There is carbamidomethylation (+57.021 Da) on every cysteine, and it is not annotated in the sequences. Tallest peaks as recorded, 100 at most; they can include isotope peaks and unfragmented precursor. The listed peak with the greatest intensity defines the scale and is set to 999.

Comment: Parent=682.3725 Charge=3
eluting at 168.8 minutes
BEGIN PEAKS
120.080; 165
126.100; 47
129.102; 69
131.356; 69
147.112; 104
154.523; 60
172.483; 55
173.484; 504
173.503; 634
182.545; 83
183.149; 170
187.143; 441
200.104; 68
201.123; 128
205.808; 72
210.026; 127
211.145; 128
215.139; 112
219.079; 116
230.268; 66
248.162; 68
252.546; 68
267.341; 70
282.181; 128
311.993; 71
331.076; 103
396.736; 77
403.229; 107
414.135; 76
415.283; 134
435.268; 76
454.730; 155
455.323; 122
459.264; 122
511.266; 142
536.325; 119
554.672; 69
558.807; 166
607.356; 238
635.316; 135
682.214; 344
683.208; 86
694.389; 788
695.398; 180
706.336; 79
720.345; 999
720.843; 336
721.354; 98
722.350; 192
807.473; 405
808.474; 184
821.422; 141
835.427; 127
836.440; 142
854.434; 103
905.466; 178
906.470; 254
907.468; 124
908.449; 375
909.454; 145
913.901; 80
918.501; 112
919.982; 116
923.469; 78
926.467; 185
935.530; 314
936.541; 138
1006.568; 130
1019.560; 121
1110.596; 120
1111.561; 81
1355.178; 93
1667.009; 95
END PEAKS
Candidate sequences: {"ETVHSVSVSLAQLSATIFR": "highly likely"}
Modifications: none
Formula: C90H149N25O29
Precursor mass error: +0.2 ppm
Matched intensity: 35%
Backbone bonds with an ion: 7 of 18
Protein: Importin-4 (Ipo4, Q8VI75)
Position in protein: 91-109
Species: Mus musculus
Measured neutral mass: 2044.096 Da
Order not shown by the fragments: E1-S9, A15-T16, I17-R19
Peak assignments: 120.080 = Imm-F, 435.268 = y3, 454.730 = b9-H2O^2, 459.264 = y8-H2O^2, 511.266 = b10-H2O^2, 607.356 = y5, 635.316 = b6-H2O, 694.389 = y6, 695.398 = y6 13C, 722.350 = b7-H2O, 807.473 = y7, 808.474 = y7 13C, 821.422 = b8-H2O, 908.449 = b9-H2O, 909.454 = b9-H2O 13C, 918.501 = y8-NH3, 926.467 = b9, 935.530 = y8, 936.541 = y8 13C, 1006.568 = y9

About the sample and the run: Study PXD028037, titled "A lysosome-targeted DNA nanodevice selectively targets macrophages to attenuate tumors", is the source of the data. The analysed material came from Mus musculus. The digesting enzyme was trypsin. Instrument: Orbitrap Fusion Lumos (fragmentation by HCD).